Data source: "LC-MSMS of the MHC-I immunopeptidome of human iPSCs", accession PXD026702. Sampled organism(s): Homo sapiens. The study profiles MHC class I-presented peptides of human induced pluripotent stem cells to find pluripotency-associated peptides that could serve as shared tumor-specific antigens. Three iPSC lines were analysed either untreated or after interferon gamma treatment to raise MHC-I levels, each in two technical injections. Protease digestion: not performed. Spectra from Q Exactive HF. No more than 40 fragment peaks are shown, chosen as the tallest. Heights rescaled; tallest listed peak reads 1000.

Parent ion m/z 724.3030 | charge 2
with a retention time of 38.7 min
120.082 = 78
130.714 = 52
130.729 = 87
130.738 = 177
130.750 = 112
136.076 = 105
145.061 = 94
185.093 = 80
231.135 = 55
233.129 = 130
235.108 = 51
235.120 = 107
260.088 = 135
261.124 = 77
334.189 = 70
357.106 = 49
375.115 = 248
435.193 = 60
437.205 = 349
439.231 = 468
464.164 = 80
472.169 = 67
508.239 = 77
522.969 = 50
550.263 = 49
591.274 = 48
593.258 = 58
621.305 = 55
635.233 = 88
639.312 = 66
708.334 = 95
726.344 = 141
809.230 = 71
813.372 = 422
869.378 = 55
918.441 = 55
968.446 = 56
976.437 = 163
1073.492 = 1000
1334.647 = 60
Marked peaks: 439.231 -> y4, 639.312 -> y6 +AE, 726.344 -> y7 +S, 813.372 -> y8 +S, 976.437 -> y9 +Y, 1073.492 -> y10 +P, 145.061 -> b2 +SG, 260.088 -> b3 +D, 375.115 -> b4 +D, 472.169 -> b5 +P, 635.233 -> b6 +Y, 550.263 -> y5-H2O, 621.305 -> y6-H2O, 708.334 -> y7-H2O, 357.106 -> b4-H2O, 233.129 -> int. PY-CO, 235.120 -> int. PH, 261.124 -> int. PY, 334.189 -> int. PHV, 136.076 -> Imm-Y
Best candidate: SGDDPYSSAEPHVS (0.99)
Error: +1.1 ppm | Bond coverage: 8 of 13 | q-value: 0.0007 | From protein: Transcription intermediary factor 1-beta (TRIM28, Q13263) | Observed mass: 1446.591 Da